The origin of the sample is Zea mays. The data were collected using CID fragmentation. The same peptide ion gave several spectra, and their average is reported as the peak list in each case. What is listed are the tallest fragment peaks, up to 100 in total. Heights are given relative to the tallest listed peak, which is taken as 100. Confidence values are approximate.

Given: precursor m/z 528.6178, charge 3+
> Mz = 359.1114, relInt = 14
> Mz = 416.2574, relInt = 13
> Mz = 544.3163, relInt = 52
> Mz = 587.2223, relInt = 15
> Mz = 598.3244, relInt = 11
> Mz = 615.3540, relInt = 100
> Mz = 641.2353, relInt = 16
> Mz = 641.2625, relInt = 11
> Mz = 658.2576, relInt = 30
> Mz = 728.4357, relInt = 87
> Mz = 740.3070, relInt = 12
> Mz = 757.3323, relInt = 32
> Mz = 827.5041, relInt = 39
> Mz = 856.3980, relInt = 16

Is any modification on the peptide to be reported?
None.

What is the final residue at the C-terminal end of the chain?
R = arginine.

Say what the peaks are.
615.35: y5+, 728.44: y6+, 544.32: y4+, 827.50: y7+, 757.33: b7+, 658.26: b6+, 856.40: b8+, 641.24: b6-NH3+, 587.22: b5+, 359.11: b3+, 416.26: y3+, 740.31: b7-NH3+, 598.32: y5-NH3+

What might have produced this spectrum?
NDELDAVVLAQQLR - firm, 99%

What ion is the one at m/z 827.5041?
The identity of the m/z 827.5041 peak is y7+: the last 7 residues (VLAQQLR), charge 1+.